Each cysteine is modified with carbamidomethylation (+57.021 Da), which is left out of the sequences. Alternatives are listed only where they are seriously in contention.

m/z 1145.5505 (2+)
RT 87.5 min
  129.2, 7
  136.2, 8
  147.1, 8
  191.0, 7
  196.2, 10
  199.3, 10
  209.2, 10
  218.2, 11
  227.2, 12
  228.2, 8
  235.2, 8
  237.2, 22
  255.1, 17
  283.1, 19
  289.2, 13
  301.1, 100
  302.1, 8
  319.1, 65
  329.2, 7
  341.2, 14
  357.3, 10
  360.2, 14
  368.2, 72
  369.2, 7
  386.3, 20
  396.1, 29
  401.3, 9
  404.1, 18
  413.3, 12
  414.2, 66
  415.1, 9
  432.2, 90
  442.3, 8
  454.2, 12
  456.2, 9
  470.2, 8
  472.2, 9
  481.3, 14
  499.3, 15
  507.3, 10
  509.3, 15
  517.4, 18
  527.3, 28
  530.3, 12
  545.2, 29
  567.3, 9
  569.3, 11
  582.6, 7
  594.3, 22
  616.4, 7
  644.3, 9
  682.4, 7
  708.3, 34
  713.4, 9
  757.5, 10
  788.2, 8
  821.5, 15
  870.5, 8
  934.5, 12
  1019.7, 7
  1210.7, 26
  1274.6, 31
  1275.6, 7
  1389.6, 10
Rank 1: [Acetyl]-EM[Oxidation]LIADGIDPNELLNSMSAAK
Certainty: 80%
Observed mass: 2289.086 Da
Annotation: b2-H2O (301.1), b3 (432.2), b3-H2O (414.2), b2 (319.1), y7 (708.3), y12 (1274.6), b4 (545.2), b4-H2O (527.3), y6 (594.3), a3 (404.1), a4 (517.4), y8 (821.5), y3 (289.2), y9 (934.5), y2 (218.2), y5 (507.3), y13 (1389.6), b3-H2O M+1 (415.1), b6-H2O (713.4), y1 (147.1), b5 (616.4), y1-H2O (129.2), y12 M+1 (1275.6)

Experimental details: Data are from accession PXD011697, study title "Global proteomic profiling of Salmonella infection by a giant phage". Conditions of this sample: organism: Salmonella enterica serovar Typhimurium; material: cells; medium: M9CA medium with glucose. Protease for the digest: trypsin. Run on Orbitrap Fusion Lumos. Fragments were measured at unit resolution, so match them within 0.5 m/z.